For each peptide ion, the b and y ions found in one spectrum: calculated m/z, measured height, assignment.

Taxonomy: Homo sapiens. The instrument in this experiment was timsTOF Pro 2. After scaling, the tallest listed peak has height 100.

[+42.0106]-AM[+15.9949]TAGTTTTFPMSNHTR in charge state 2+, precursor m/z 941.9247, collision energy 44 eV
261.090	100	b2
490.197	84	b5
527.268	86	y4
614.300	57	y5
842.394	22	y7
989.462	65	y8
1090.510	56	y9
1191.557	66	y10

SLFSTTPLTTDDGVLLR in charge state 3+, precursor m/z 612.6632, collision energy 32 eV
348.192	43	b3
401.287	39	y3
435.224	48	b4
557.377	71	y5
600.335	55	y11++
637.319	100	b6
672.404	39	y6
734.372	38	b7
787.431	68	y7
818.433	41	y15++
847.456	24	b8
888.479	52	y8
989.526	47	y9

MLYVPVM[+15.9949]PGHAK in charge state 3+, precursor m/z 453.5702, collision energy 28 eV
408.195	100	b3
412.230	29	y4
426.723	60	y8++
507.264	56	b4
509.283	22	y5
614.331	26	y11++
656.318	85	y6
703.385	56	b6
755.387	53	y7
852.440	32	y8
951.508	31	y9

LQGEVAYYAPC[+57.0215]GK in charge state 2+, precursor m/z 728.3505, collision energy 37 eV
242.150	100	b2
428.214	72	b4
461.218	42	y4
527.282	26	b5
532.255	75	y5
695.318	50	y6
858.381	82	y7
929.419	95	y8
1028.487	58	y9
1214.551	14	y11

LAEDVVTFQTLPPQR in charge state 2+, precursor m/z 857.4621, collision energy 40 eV
400.230	32	y3
429.198	33	b4
497.283	100	y4
528.266	49	b5
610.367	26	y5
627.335	51	b6
711.415	20	y6
728.383	29	b7
839.473	86	y7
986.542	23	y8
1087.589	41	y9
1186.658	13	y10
1217.641	43	b11

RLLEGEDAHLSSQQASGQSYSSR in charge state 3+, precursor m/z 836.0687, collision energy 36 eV
611.315	100	b11++
782.889	59	b14++
861.924	53	b16++
871.390	51	y8
884.447	44	b8
942.428	48	y9
1021.506	33	b9

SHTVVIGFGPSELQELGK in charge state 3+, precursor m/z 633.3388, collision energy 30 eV
225.098	49	b2
317.218	52	y3
326.146	100	b3
347.698	80	b7++
425.214	56	b4
446.261	46	y4
449.743	76	b9++
500.769	67	y9++
524.283	86	b5
529.280	74	y10++
541.785	66	b11++
574.320	52	y5
606.306	61	b12++
631.325	73	y12++
637.367	44	b6
687.404	35	y6
687.867	81	y13++
694.388	48	b7
791.399	43	b15++
816.446	66	y7
841.457	51	b8
898.478	57	b9
903.478	57	y8
1000.531	29	y9
1057.552	17	y10
1082.563	39	b11
1261.642	36	y12

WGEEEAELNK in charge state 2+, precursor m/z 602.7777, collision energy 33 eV
244.108	48	b2
261.156	95	y2
373.151	70	b3
374.240	100	y3
502.193	45	b4
503.282	67	y4
574.320	81	y5
703.362	71	y6
831.316	36	b7
832.405	46	y7
944.400	40	b8
961.447	46	y8
1018.469	43	y9

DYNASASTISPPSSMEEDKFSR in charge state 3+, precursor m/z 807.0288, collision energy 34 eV
279.098	27	b2
393.140	39	b3
464.178	64	b4
537.314	59	y4
551.210	70	b5
622.247	54	b6
656.796	75	y11++
705.322	100	y12++
709.279	43	b7
748.838	51	y13++
805.380	80	y14++
855.904	59	y15++
899.420	61	y16++
923.411	51	b9
934.938	42	y17++
978.454	44	y18++
1010.443	35	b10
1013.973	33	y19++
1041.467	23	y8
1070.994	56	y20++
1215.531	42	y10
1312.584	35	y11

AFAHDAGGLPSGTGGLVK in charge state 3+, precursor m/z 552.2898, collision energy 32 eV
408.235	40	y9++
473.308	58	y5
542.236	12	b5
574.356	46	y6
613.273	38	b6
620.291	25	b14++
631.377	58	y7
670.294	34	b7
683.360	59	y15++
718.409	100	y8
718.878	9	y16++
727.316	19	b8
815.462	41	y9
840.400	51	b9